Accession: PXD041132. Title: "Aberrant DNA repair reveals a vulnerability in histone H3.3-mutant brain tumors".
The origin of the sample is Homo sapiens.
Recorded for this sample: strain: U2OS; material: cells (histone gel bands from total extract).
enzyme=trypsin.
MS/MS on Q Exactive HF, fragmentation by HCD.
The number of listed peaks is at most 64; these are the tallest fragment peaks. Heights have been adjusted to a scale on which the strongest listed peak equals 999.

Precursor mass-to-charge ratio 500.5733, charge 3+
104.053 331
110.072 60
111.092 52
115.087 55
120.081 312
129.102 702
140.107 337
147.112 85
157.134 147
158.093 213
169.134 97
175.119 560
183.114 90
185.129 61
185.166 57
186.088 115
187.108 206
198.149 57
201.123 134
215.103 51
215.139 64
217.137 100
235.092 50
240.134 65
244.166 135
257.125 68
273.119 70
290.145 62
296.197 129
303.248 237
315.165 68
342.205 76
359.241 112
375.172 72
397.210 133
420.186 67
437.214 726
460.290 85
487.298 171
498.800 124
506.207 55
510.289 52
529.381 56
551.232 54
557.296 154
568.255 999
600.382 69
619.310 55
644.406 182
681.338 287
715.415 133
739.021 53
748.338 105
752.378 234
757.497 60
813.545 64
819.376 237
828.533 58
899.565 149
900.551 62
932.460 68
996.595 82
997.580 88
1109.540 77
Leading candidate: MMKDLEALMFDR [very strong]
Molecular formula: C64H106N16O19S3; Matched intensity: 50%; Species: Homo sapiens; Precursor neutral mass: 1498.698 Da; Order not fixed by the main ion series: L5-E6
Annotated peaks: y1 = 175.119, y2 = 290.145, y3 = 437.214, y4 = 568.255, y5 = 681.338, y6 = 752.378, y9 = 1109.540, y10++ = 619.310, b4 = 506.207, b6 = 748.338, b7 = 819.376, b8 = 932.460, y1-NH3 = 158.093, y2-NH3 = 273.119, y3-NH3 = 420.186, y4-NH3 = 551.232, a2 = 235.092, internal AL-CO = 157.134, internal AL = 185.129, internal MKD = 375.172, immonium M = 104.053, immonium F = 120.081